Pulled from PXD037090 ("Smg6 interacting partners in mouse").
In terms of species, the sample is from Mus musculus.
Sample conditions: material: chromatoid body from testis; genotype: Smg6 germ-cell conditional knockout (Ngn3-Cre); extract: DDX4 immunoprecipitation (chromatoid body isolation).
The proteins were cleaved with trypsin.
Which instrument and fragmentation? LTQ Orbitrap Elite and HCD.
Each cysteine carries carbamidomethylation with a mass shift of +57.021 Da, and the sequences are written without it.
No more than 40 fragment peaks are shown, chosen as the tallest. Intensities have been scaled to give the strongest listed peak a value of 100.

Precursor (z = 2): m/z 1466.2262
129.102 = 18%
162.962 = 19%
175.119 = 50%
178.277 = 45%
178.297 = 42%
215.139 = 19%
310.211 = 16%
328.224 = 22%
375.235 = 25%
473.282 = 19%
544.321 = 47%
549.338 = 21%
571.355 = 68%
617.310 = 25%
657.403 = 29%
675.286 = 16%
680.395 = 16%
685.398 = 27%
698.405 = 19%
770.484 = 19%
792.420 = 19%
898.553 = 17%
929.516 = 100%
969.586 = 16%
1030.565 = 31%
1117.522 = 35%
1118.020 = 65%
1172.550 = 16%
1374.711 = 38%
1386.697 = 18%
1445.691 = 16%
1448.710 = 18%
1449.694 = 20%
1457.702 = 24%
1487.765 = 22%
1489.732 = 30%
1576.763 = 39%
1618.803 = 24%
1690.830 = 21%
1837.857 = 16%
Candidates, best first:
1) LLTLEQPQGDSMMTCEQAQLLANLAR - 90%
Modifications: only the fixed ones | Calculated mass: 2930.4300 Da | Precursor mass error: +2.7 ppm | Bond coverage: 11 of 25 | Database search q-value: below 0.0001 | Protein's organism: Mus musculus | Stretches of unproven order: L1-T3, L4-Q6, P7-M12, T14-Q17, N23-A25
Assigned peaks: 175.119 -> y1, 473.282 -> y4, 544.321 -> y5, 657.403 -> y6, 770.484 -> y7, 898.553 -> y8, 969.586 -> y9, 1487.765 -> y13, 1618.803 -> y14, 1117.522 -> y20 2+, 328.224 -> b3, 698.405 -> b6, 1172.550 -> y21-H2O 2+, 310.211 -> b3-H2O, 680.395 -> b6-H2O, 1457.702 -> precursor-NH3 2+, 1118.020 -> y20 2+ M+1